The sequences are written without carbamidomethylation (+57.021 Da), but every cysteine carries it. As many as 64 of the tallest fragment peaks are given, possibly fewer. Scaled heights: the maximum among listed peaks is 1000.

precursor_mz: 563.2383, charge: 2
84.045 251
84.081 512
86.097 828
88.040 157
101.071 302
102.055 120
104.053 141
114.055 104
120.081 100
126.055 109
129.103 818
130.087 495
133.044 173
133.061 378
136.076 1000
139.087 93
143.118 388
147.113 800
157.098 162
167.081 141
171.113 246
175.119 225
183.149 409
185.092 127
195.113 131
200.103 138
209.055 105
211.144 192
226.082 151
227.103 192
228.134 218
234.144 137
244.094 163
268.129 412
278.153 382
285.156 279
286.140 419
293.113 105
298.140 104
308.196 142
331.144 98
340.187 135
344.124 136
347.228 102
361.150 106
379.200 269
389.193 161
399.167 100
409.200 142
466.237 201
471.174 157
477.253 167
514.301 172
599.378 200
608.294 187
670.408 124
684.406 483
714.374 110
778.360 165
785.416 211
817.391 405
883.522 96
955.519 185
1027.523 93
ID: (pyro)-QNYEMAQMK [secure, 99%]
Modified residues: cyclisation to pyroglutamate on the N-terminus; Chemical formula: C47H72N12O16S2; Calculated monoisotopic mass: 1124.4631 Da; Mass error: -0.9 ppm; Explained intensity: 37%; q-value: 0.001; Organism: Felis catus; Neutral mass: 1124.462 Da; Residues whose order the peaks leave open: Q1-N2, Y3-E4, A6-Q7
Matched peaks:
a1	84.045
imm(K-NH3)	84.081
imm(Q)	101.071
imm(E)	102.055
imm(M)	104.053
y1-H2O	129.103
y1-NH3	130.087
imm(Y)	136.076
y1	147.113
b2-NH3	209.055
b2	226.082
y2	278.153
internal MAQ	331.144
a3	361.150
y3-NH3	389.193
y4	477.253
y5	608.294

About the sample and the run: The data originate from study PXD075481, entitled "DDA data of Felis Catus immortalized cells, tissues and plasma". The analysed material came from Felis catus. Experimental condition: material: brain tissue; health: healthy. Peptides were generated by digestion with trypsin. Run on Q Exactive HF, fragmented with HCD.